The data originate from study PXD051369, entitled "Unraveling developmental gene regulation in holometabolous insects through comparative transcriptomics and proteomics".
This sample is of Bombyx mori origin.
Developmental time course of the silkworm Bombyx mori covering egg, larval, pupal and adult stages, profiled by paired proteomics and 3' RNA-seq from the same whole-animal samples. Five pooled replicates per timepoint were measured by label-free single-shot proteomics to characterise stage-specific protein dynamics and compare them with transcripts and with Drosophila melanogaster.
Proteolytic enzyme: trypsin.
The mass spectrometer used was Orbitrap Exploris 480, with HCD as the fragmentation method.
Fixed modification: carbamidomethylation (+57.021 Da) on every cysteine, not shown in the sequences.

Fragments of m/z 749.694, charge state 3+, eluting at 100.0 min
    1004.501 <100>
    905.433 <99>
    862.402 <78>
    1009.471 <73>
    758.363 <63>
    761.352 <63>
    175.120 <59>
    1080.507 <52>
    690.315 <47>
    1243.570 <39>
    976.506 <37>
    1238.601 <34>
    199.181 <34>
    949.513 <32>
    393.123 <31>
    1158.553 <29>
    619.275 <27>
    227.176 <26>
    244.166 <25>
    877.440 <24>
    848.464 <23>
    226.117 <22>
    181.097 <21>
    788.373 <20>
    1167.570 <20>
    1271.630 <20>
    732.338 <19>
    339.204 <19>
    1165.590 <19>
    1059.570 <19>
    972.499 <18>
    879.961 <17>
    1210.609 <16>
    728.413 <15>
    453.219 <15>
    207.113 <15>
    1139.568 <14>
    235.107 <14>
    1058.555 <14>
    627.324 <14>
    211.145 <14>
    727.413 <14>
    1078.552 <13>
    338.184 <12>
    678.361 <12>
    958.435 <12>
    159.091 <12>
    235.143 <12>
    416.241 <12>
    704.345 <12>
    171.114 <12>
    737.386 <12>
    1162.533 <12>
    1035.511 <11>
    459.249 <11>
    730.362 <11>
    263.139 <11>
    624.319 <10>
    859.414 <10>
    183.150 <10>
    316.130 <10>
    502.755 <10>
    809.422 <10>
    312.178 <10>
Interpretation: ERINGGMFVYAFTAACFHR
Confidence in the match: 98%
Modifications: only the fixed ones
Monoisotopic mass: 2246.0513 Da
Intensity explained: 60%
Backbone bonds with an ion: 13 of 18
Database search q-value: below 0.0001
Precursor neutral mass: 2246.060 Da
Order not fixed by the main ion series: E1-G6
Ions assigned:
  1004.501 b9
  905.433 b8
  862.402 y7
  1009.471 y8
  758.363 b7
  761.352 y6
  175.120 y1
  1080.507 y9
  690.315 y5
  1243.570 y10
  976.506 a9
  1238.601 b11
  619.275 y4
  877.440 a8
  1167.570 b10
  1210.609 a11
  453.219 b8++
  207.113 YA-CO internal
  1139.568 a10
  235.107 YA internal
  627.324 b6
  235.143 VY-CO internal
  459.249 y3
  263.139 VY internal
  502.755 b9++
  312.178 y2